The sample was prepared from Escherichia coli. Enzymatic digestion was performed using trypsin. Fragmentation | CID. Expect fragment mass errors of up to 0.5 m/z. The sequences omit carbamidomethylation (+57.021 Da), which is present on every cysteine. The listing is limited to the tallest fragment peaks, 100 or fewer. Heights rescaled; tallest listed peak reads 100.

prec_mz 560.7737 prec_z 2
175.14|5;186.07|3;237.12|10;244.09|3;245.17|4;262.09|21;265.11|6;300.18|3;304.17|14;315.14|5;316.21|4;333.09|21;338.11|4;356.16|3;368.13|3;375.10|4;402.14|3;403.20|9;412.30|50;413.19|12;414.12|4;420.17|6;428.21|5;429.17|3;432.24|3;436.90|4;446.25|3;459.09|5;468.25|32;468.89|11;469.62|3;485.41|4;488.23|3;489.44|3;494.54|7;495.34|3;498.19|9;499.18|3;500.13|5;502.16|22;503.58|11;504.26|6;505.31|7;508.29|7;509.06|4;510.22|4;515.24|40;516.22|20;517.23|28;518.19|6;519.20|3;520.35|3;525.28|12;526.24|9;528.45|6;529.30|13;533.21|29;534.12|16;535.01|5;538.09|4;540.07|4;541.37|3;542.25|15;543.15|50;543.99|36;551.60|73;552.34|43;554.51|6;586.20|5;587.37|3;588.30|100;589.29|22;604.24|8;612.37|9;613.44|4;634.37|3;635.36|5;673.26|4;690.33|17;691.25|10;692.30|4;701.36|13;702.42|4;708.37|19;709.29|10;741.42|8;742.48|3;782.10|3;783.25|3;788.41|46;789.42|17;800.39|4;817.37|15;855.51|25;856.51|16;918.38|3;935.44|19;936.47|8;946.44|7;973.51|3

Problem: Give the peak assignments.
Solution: y1+ at 175.14 | y2+ at 304.17 | y3+ at 403.20 | y4+ at 517.23 | y5+ at 588.30 | y6+ at 701.36 | y7+ at 788.41 | y8+ at 935.44 | y8++ at 468.25 | b2+ at 186.07 | b3+ at 333.09 | b4+ at 420.17 | b5+ at 533.21 | b6+ at 604.24 | b8+ at 817.37 | b9+ at 946.44 | b3-H2O+ at 315.14 | b4-H2O+ at 402.14 | b5-H2O+ at 515.24 | b6-H2O+ at 586.20 | b8-NH3+ at 800.39 | a7+ at 690.33 | parent-H2O++ at 551.60 | y4+ isotope at 518.19 | y5+ isotope at 589.29 | y6+ isotope at 702.42 | y7+ isotope at 789.42 | y8+ isotope at 936.47

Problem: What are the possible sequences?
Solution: NAM(ox)SIANVER, 0.99

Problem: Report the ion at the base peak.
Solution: The peak at m/z 588.30 is assigned to y5+, which represents the last 5 residues (ANVER), charge 1+.

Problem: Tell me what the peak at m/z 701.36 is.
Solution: Assignment for m/z 701.36: y6+, i.e. the last 6 residues (IANVER), charge 1+.

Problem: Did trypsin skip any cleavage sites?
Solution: Missed cleavages: none.

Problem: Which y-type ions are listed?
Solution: y1, y2, y3, y4, y5, y6, y7 and y8.